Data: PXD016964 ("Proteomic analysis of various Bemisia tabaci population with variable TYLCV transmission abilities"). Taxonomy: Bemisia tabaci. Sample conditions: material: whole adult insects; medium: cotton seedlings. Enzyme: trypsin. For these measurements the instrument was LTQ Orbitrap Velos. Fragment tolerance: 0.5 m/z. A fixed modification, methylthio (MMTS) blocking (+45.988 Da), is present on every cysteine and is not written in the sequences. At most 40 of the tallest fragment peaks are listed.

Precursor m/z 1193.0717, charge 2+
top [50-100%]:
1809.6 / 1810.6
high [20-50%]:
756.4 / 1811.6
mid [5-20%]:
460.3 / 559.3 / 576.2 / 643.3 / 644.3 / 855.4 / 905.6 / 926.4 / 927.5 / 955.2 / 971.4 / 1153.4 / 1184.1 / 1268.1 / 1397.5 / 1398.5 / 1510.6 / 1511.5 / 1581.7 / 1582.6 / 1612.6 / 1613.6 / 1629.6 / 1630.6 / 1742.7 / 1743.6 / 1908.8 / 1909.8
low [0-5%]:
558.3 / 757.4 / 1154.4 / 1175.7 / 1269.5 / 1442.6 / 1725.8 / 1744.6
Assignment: QGQYVPMAIEDQVAVIYCGVR
Chance of being right: 0.99
Modifications: only the fixed ones
Formula: C104H165N27O31S3
Calculated mass: 2384.1327 Da
Bonds covered: 10 of 20
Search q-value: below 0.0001
Neutral mass: 2384.129 Da
Stretches of unproven order: Q1-Y4, P6-M7, E10-D11, Q12-V13, Y17-R21
Fragment assignments:
y5: 643.3
y6: 756.4
y7: 855.4
y8: 926.4
y10: 1153.4
y12: 1397.5
y13: 1510.6
y14: 1581.7
y16: 1809.6
y16++: 905.6
y17: 1908.8
y17++: 955.2
b5: 576.2
b15: 1629.6
b16: 1742.7
b4-NH3: 460.3
b5-H2O: 558.3
b5-NH3: 559.3
b9-NH3: 971.4
b13-NH3: 1442.6
b15-NH3: 1612.6
b16-NH3: 1725.8
p-H2O++: 1184.1
y5 isotope: 644.3
y6 isotope: 757.4
y8 isotope: 927.5
y10 isotope: 1154.4
y12 isotope: 1398.5
y13 isotope: 1511.5
y14 isotope: 1582.6
b15-NH3 isotope: 1613.6
b15 isotope: 1630.6
b16 isotope: 1743.6
y16 isotope: 1810.6
y17 isotope: 1909.8